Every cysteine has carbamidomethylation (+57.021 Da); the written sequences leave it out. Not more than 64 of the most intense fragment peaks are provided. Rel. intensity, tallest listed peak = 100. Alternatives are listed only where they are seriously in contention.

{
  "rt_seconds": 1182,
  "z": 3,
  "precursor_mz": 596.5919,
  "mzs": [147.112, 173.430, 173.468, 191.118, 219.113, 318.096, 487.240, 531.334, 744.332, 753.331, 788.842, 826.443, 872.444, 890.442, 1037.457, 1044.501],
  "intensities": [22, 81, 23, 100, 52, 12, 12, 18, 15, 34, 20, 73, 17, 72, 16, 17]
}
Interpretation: FAGSSDDAM[Oxidation]PM[Oxidation]DRIDK (90%)
PTMs: oxidation on M9 and oxidation on M11 | Theoretical neutral mass: 1786.7502 Da | Error: +2.1 ppm | Explained intensity: 68% | From protein: L-lysine 2,3-aminomutase (kamA, Q8RHX4) | Location: 139-154 | Species: Fusobacterium nucleatum | Order not shown by the fragments: F1-A2, G3-A8, P10-D12, R13-D15
Peak assignments:
147.112: y1
191.118: a2
219.113: b2
318.096: internal SDD
531.334: y4
744.332: internal PM[Oxidation]DRID
826.443: y7-CH4SO
872.444: y7-H2O
890.442: y7
1037.457: y8

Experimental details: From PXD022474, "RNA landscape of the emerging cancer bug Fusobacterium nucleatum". This one is from Fusobacterium nucleatum subsp. nucleatum ATCC 23726. Experimental condition: strain: ATCC 23726. The digesting enzyme was trypsin. Data were collected with HCD fragmentation on Orbitrap Fusion.